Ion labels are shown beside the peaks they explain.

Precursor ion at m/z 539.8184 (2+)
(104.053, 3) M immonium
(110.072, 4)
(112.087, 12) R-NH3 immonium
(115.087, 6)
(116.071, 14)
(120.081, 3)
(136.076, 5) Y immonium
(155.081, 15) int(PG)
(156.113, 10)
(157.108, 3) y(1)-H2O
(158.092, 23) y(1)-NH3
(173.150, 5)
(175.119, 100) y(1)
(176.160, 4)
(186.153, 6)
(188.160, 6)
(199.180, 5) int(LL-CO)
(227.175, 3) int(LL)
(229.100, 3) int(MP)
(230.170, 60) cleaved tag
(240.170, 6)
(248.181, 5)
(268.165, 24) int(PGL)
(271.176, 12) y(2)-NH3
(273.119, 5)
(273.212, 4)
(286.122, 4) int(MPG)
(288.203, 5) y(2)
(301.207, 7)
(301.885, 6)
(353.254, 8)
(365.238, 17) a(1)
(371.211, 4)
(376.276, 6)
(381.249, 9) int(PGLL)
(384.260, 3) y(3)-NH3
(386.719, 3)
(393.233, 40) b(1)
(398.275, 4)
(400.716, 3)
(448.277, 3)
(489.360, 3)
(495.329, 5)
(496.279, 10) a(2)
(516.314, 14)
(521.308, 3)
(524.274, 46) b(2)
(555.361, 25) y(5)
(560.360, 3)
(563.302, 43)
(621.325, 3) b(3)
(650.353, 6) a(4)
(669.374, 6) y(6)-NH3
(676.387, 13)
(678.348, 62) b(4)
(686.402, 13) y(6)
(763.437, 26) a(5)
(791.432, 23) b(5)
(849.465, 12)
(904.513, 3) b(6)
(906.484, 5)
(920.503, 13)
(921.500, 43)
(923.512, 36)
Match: [TMT6plex]-YMPGLLR - 0.99
Theoretical neutral mass: 1077.6208 Da | Intensity explained: 64% | Protein: Ryanodine receptor 2 (Ryr2, E9Q401) | Taxon: Mus musculus | Order not shown by the fragments: none

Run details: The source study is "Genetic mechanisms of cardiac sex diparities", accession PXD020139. This one is from Mus musculus. Protein digestion was performed with trypsin. Spectra from Q Exactive HF, fragmentation method HCD.